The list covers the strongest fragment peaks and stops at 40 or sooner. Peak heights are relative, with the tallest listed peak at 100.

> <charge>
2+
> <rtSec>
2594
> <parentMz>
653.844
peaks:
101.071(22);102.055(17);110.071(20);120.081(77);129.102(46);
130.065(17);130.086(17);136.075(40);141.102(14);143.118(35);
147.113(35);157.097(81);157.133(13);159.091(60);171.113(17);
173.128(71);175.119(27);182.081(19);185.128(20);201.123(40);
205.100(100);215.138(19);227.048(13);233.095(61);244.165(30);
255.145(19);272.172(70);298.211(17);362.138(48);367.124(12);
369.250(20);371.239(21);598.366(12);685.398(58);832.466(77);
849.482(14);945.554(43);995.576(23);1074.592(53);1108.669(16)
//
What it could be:
- TMELFSNIVPR | 0.99
Formula: C58H95N15O17S
Theoretical neutral mass: 1305.6751 Da
Species: Homo sapiens
Precursor neutral mass: 1305.673 Da
Order taken from the database: T1-M2, N7-I8
Explained peaks:
175.12  y1
272.17  y2
371.24  y3
598.37  y5
685.40  y6
832.47  y7
945.55  y8
1074.59  y9
233.10  b2
362.14  b3
255.15  y2-NH3
205.10  a2
102.06  immonium E
120.08  immonium F

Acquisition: Source organism: Homo sapiens. Experimental condition: run type: fraction series; strain: HCCLM3; material: cells; health: hepatocellular carcinoma; method: Q Exactive, data-dependent LC-MS/MS. The experiment used HCD for fragmentation.